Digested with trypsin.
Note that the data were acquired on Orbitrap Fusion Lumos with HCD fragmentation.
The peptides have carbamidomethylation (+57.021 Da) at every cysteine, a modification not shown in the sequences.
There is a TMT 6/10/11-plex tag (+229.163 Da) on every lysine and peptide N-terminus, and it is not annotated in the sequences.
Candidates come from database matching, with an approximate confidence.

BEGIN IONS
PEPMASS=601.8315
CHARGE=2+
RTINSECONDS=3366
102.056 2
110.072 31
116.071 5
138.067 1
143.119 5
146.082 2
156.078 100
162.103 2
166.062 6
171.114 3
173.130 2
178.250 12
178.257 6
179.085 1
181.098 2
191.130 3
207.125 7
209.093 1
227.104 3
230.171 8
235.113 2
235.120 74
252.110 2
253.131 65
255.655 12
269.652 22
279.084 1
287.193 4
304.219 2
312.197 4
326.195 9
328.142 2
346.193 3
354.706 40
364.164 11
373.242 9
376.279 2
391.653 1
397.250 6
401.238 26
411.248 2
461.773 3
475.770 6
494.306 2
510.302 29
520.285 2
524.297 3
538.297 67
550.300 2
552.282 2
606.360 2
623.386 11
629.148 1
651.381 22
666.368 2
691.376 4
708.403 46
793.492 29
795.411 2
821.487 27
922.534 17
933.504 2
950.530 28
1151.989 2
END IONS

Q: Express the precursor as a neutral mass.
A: It is 1201.648 Da, since (m/z − 1.00728) × 2 gives that value.

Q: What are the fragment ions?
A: 156.078 is y1; 235.120 is y2-H2O; 538.297 is b3; 253.131 is y2; 708.403 is b5; 354.706 is b5^2; 110.072 is imm H; 510.302 is a3; 793.492 is a6; 950.530 is b7; 821.487 is b6; 401.238 is b2; 651.381 is b4; 922.534 is a7; 623.386 is a4; 364.164 is y3-H2O; 326.195 is b4^2; 373.242 is a2; 230.171 is cleaved tag; 475.770 is b7^2; 143.119 is int. LG-CO; 287.193 is b1; 691.376 is b5-NH3; 227.104 is int. EP; 524.297 is b8^2; 171.114 is int. LG; 346.193 is b5-NH3^2; 933.504 is b7-NH3; 411.248 is b6^2; 520.285 is b3-H2O; 102.056 is imm E; 252.110 is int. NH; 552.282 is y5; 138.067 is y1-H2O; 209.093 is int. EP-H2O

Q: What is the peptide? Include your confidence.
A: GNHLGLEPH [99%]